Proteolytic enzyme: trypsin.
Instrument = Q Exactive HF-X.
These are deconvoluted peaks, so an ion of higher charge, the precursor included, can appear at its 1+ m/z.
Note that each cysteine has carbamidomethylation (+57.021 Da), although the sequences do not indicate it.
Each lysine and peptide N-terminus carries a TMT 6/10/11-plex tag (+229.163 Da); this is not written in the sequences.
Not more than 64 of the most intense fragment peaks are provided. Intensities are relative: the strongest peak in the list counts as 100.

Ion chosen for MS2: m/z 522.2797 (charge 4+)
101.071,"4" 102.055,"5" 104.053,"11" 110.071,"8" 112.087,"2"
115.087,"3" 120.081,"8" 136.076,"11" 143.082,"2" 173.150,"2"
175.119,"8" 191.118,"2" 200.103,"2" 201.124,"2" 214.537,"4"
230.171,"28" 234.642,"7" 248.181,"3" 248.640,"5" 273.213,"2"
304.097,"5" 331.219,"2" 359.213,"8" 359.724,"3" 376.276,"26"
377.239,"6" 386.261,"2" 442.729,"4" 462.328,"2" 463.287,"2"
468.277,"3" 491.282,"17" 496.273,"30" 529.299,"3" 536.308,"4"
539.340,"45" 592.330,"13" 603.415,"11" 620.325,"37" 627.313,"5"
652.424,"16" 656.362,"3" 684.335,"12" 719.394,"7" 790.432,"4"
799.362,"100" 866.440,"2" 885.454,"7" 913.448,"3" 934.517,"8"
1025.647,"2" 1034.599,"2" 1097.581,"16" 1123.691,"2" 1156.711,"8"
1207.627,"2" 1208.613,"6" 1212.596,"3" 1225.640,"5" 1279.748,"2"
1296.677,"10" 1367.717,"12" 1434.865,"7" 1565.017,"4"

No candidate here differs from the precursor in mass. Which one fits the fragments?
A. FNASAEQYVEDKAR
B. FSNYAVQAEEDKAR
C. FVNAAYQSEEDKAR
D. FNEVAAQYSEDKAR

(D)
Series b and y, matched ions: 6 for A, 4 for B, 4 for C and 13 for D.

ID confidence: 99%
Assigned peaks: immonium Q at 101.071; immonium E at 102.055; immonium R-NH3 at 112.087; immonium F at 120.081; immonium Y at 136.076; y1 at 175.119; intact tag at 230.171; y4²⁺ at 359.724; b1 at 377.239; a2 at 463.287; b2 at 491.282; a3 at 592.330; y3 at 603.415; b3 at 620.325; b4 at 719.394; b5 at 790.432; y6 at 934.517; y7 at 1097.581; y8-H2O at 1207.627; y8-NH3 at 1208.613; y8 at 1225.640; y9 at 1296.677; y10 at 1367.717